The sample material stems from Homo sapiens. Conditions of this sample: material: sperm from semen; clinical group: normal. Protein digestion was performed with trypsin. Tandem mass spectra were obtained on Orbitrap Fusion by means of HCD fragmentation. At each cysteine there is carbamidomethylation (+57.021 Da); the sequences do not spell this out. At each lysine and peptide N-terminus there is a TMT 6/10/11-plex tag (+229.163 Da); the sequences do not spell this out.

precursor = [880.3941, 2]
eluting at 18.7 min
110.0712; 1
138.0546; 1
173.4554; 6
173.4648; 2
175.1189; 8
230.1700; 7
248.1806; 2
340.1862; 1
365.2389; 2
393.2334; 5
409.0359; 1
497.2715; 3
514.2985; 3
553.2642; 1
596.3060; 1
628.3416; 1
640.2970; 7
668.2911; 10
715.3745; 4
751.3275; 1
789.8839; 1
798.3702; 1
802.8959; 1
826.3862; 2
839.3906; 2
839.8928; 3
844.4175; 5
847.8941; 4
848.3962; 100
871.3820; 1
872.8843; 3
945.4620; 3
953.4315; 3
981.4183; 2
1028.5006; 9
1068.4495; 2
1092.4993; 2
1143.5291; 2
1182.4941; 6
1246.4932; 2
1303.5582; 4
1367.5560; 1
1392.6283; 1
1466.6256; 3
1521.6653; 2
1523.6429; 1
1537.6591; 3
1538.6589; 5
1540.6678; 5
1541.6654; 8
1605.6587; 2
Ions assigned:
  175.1189 y1
  514.2985 y4
  628.3416 y5
  715.3745 y6
  844.4175 y7
  945.4620 y8
  1092.4993 y9
  1367.5560 y11
  393.2334 b1
  553.2642 b2
  668.2911 b3
  1246.4932 b8
  497.2715 y4-17
  1028.5006 y9-64
  1143.5291 y10-64
  1303.5582 y11-64
  751.3275 b4-64
  981.4183 b6-64
  1068.4495 b7-64
  1182.4941 b8-64
  1392.6283 b10-64
  1521.6653 b11-64
  365.2389 a1
  640.2970 a3
  848.3962 precursor-64^2
  871.3820 precursor-18^2
  340.1862 int(PLE)
  230.1700 intact tag
Candidate: YCDM[+15.9949]TESNPLER
Estimated probability: 99%
Modifications: oxidation on M4
Theoretical neutral mass: 1758.7756 Da
Share of listed intensity explained: 76%
Bond coverage: 9 of 11
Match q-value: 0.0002
Protein match: Cysteine-rich secretory protein 1 (CRISP1, P54107)
Protein positions: 81-92
Order taken from the database: P9-E11